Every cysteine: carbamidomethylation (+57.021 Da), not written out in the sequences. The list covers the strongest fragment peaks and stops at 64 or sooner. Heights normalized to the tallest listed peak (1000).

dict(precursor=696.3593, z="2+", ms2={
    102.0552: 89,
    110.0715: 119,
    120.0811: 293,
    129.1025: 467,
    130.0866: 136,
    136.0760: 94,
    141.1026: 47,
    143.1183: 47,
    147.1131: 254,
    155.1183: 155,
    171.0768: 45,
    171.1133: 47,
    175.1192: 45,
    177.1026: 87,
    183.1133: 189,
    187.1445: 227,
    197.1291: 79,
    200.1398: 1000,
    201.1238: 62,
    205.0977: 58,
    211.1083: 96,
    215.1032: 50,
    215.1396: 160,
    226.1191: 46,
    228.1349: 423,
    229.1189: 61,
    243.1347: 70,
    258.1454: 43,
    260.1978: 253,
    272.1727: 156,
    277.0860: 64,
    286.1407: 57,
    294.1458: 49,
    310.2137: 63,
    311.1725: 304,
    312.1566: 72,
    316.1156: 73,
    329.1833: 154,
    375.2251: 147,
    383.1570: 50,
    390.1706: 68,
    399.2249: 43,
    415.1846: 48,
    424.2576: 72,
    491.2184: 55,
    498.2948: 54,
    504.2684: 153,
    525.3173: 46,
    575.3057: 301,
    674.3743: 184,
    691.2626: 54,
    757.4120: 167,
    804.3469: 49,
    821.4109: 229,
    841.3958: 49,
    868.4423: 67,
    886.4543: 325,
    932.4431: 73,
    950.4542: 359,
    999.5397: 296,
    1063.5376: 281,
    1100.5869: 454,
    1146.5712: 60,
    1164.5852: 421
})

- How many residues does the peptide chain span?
  It contains 12 residues.

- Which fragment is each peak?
  y1 = 147.11, y2 = 260.20, y3 = 375.23, y4 = 504.27, y5 = 575.31, y6 = 674.37, y7 = 821.41, y8 = 950.45, y9 = 1063.54, y10 = 1164.59, b2 = 228.13, b3 = 329.18, y1-H2O = 129.10, y1-NH3 = 130.09, y7-CH4SO = 757.41, y8-CH4SO = 886.45, y8-H2O = 932.44, y9-CH4SO = 999.54, y10-CH4SO = 1100.59, y10-H2O = 1146.57, b2-NH3 = 211.11, b3-H2O = 311.17, b3-NH3 = 312.16, b4-H2O = 424.26, a2 = 200.14, int VA-CO = 143.12, int VA = 171.11, int LT-CO = 187.14, int LT-H2O = 197.13, int DI-CO = 201.12, int LT = 215.14, int DI = 229.12, int LE = 243.13, int EM(+15.99) = 277.09, int AED = 316.12, int LEM(+15.99) = 390.17, int VAED = 415.18, int TLEM(+15.99) = 491.22, imm. E = 102.06

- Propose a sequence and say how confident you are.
  1. NLTLEM(+15.99)VAEDIK (confidence 0.99)

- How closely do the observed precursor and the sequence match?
  Theoretical m/z = 696.3580, thus error = +1.9 ppm.

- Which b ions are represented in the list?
  b2 and b3.